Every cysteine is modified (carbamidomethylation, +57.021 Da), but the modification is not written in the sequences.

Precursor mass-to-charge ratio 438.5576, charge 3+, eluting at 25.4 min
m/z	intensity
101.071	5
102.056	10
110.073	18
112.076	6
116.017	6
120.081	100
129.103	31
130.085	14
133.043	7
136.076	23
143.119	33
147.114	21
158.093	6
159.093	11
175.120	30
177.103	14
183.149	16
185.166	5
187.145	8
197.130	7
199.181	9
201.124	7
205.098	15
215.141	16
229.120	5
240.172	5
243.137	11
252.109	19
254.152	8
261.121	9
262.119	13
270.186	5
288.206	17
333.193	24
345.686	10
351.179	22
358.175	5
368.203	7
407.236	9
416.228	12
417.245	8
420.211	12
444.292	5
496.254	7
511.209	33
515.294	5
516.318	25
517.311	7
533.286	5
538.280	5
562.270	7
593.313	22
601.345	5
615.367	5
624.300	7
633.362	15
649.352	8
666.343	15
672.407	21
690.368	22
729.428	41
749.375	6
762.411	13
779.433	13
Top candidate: NHVCIPPYWK 99%
Mass error: +9.4 ppm | Bonds covered: 8 of 9 | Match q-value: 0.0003 | Protein match: Low-density lipoprotein receptor-related protein 2 (LRP2, P98164) | Taxon: Homo sapiens
Identified fragments: b(4) at 511.209; y(1)-H2O at 129.103; y(2) at 333.193; imm Y at 136.076; b(3) at 351.179; y(5) at 690.368; y(4) at 593.313; y(1) at 147.114; b(2) at 252.109; imm H at 110.073; y(1)-NH3 at 130.085; imm W at 159.093; y(5)²⁺ at 345.686; y(3) at 496.254; imm C(cam) at 133.043; b(5) at 624.300; internal PPY at 358.175

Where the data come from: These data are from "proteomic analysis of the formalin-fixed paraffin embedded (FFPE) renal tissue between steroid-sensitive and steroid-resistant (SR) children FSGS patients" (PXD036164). The analysed material came from Homo sapiens. Pediatric focal segmental glomerulosclerosis patients were compared by steroid response to find proteins and pathways linked to steroid resistance. Formalin-fixed paraffin-embedded renal biopsies from steroid-sensitive and steroid-resistant patients were profiled by label-free LC-MS/MS proteomics. Conditions of this sample: material: kidney biopsy, formalin-fixed paraffin-embedded; clinical group: focal segmental glomerulosclerosis (children). Proteolysis was carried out with trypsin. The instrument in this experiment was Q Exactive HF; ions were fragmented by HCD.